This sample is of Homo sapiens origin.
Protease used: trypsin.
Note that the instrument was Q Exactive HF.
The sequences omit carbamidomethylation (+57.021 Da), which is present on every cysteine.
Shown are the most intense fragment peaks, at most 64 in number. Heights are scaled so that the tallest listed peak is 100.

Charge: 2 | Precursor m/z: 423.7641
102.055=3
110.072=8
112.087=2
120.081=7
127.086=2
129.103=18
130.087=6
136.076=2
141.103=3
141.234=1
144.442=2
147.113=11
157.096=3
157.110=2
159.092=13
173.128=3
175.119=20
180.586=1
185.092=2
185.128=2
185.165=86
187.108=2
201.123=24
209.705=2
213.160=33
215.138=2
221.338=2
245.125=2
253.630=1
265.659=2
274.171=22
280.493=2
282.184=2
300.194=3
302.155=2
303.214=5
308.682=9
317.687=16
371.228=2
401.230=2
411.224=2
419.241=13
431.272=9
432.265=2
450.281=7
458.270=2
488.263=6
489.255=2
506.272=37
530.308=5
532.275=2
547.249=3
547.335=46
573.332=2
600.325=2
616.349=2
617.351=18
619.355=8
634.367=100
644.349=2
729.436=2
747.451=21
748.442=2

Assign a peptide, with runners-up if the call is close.
VLSPFRK
Estimated confidence: 99%

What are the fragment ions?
[(112.087, "immonium R-17"), (120.081, "immonium F"), (129.103, "y1-18"), (130.087, "y1-17"), (147.113, "y1"), (157.096, "internal-SP-28"), (173.128, "internal-LS-28"), (185.092, "internal-SP"), (185.165, "a2"), (201.123, "internal-LS"), (213.160, "b2"), (265.659, "y4-17^2"), (274.171, "y4^2"), (282.184, "b3-18"), (300.194, "b3"), (303.214, "y2"), (308.682, "y5-18^2"), (317.687, "y5^2"), (401.230, "internal-PFR"), (450.281, "y3"), (488.263, "internal-SPFR"), (530.308, "y4-17"), (547.335, "y4"), (634.367, "y5"), (729.436, "y6-18"), (747.451, "y6")]

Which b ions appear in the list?
b2 and b3.

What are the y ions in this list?
y1, y2, y3, y4, y5 and y6.

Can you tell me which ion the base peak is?
Ion: y5. m/z: 634.367. Corresponds to the last 5 residues (SPFRK), charge 1+.

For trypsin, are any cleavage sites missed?
The sequence shows 1: after R6.